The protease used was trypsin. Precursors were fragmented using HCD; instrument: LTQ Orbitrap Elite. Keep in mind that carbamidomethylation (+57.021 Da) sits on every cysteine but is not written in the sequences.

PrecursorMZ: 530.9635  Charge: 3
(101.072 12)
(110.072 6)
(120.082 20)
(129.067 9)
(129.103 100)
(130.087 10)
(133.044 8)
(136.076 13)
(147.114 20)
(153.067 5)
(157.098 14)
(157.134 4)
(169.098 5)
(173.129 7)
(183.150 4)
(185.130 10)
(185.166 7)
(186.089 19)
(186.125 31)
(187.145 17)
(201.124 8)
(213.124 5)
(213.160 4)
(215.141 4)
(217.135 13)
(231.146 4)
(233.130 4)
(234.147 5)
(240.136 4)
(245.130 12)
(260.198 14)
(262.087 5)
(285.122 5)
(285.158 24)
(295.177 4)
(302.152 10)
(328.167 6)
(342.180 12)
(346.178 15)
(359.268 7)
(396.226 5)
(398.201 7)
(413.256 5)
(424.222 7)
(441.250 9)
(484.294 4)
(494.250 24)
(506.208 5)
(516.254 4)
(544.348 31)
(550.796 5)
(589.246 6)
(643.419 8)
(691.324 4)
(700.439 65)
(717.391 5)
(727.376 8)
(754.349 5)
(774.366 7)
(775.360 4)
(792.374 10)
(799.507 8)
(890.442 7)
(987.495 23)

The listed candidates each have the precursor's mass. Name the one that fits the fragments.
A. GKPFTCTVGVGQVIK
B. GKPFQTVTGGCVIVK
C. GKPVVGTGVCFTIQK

A - GKPFTCTVGVGQVIK.

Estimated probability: 99%
Explained peaks:
129.10  y1-H2O
700.44  y7
186.13  b2
544.35  y5
285.16  internal-VGQ
120.08  F immonium
147.11  y1
346.18  internal-PFT
260.20  y2
342.18  internal-GVGQ
101.07  Q immonium
792.37  b7
130.09  y1-NH3
133.04  C(cam) immonium
799.51  y8
643.42  y6
359.27  y3
774.37  b7-H2O
328.17  internal-PFT-H2O
506.21  internal-PFTC
169.10  b2-NH3
691.32  b6